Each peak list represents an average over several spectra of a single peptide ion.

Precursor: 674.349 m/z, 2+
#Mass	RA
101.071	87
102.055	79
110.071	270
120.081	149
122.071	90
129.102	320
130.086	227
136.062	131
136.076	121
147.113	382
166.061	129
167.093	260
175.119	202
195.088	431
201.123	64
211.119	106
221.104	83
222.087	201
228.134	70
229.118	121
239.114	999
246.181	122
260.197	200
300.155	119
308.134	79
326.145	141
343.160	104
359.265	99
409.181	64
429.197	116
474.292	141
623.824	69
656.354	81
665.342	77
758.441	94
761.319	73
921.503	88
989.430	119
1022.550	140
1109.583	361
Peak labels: {"immonium H": 110.071, "y1-H2O": 129.102, "y1-NH3": 130.086, "immonium Y": 136.076, "y1": 147.113, "int. ID-CO": 201.123, "a2": 211.119, "b2-H2O": 221.104, "int. NI": 228.134, "int. ID": 229.118, "b2": 239.114, "y2": 260.197, "b3-H2O": 308.134, "b3": 326.145, "int. NID": 343.160, "y3": 359.265, "b4-H2O": 409.181, "b8-NH3^2": 429.197, "y4": 474.292, "y11^2": 623.824, "parent-H2O^2": 665.342, "y7": 758.441, "b7": 761.319, "y8": 921.503, "b9": 989.430, "y9": 1022.550, "y10": 1109.583}
Potential peptides:
1. THSTYGNIDVLK (very high, 99%)
Molecular formula: C59H94N16O20; Bonds covered: 10 of 11; Order not shown by the fragments: G6-N7

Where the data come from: The sample was taken from Escherichia coli. Ion dissociation was performed by HCD.